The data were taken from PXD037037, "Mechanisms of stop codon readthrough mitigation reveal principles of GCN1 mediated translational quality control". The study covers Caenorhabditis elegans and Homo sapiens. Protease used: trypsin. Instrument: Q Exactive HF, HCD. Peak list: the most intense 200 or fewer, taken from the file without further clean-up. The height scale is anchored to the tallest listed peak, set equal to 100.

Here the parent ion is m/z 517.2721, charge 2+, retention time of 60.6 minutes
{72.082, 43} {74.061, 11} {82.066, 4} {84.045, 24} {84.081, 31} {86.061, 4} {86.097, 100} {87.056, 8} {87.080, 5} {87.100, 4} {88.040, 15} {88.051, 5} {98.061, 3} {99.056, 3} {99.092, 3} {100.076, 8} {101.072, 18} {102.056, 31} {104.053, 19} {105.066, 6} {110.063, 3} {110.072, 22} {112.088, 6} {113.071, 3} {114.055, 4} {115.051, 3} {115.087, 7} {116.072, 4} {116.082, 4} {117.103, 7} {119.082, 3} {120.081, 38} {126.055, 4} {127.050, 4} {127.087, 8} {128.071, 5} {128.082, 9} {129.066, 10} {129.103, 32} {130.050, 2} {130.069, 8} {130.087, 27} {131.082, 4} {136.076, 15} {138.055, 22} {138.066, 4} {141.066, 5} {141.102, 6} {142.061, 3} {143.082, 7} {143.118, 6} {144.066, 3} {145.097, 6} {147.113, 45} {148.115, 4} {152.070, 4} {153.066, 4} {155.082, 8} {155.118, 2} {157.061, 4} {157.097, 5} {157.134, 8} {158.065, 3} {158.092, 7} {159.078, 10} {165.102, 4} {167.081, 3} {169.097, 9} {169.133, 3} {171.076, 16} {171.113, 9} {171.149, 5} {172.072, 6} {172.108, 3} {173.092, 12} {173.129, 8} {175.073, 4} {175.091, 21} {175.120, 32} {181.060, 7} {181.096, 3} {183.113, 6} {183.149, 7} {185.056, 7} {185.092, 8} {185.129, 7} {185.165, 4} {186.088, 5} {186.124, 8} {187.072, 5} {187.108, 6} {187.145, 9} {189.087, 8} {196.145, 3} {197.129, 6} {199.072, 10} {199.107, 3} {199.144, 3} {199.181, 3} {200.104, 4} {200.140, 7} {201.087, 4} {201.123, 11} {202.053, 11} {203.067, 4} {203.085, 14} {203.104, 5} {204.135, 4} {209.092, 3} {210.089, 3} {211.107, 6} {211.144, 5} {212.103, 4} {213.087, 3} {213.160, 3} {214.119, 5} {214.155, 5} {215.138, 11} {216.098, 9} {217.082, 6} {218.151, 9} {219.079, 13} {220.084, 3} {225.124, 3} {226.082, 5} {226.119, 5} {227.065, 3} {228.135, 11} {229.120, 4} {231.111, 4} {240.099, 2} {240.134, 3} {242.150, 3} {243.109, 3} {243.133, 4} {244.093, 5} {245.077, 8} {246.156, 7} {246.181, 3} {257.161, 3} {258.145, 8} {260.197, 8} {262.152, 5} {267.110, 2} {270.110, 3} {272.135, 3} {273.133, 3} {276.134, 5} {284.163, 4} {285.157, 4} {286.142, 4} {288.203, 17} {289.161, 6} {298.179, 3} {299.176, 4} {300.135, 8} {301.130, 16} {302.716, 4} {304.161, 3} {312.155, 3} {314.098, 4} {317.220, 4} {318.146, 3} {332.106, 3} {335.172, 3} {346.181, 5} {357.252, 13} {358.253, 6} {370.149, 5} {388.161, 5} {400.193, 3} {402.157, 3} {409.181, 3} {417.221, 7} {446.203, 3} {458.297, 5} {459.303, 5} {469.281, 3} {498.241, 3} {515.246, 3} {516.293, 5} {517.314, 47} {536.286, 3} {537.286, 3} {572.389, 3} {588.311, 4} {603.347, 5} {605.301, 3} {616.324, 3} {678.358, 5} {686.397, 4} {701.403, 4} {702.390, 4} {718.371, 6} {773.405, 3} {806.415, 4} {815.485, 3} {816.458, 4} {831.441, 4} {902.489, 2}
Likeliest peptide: MALDTNAVAK
ID confidence: very strong
Modifications: none
Theoretical neutral mass: 1032.5274 Da
Precursor mass error: +2.2 ppm
Explained intensity: 28%
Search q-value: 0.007
Precursor neutral mass: 1032.530 Da
Peak annotations:
* 147.113 = y(1)
* 218.151 = y(2)
* 317.220 = y(3)
* 603.347 = y(6)
* 718.371 = y(7)
* 902.489 = y(9)
* 203.085 = b(2)
* 129.103 = y(1)-H2O
* 130.087 = y(1)-NH3
* 200.140 = y(2)-H2O
* 201.123 = y(2)-NH3
* 175.091 = a(2)
* 242.150 = internal AVA
* 285.157 = internal NAV
* 72.082 = immonium V
* 74.061 = immonium T
* 84.081 = immonium K-NH3
* 86.097 = immonium L/I
* 87.056 = immonium N
* 88.040 = immonium D
* 104.053 = immonium M
* 87.100 = immonium L/I M+1
* 148.115 = y(1) M+1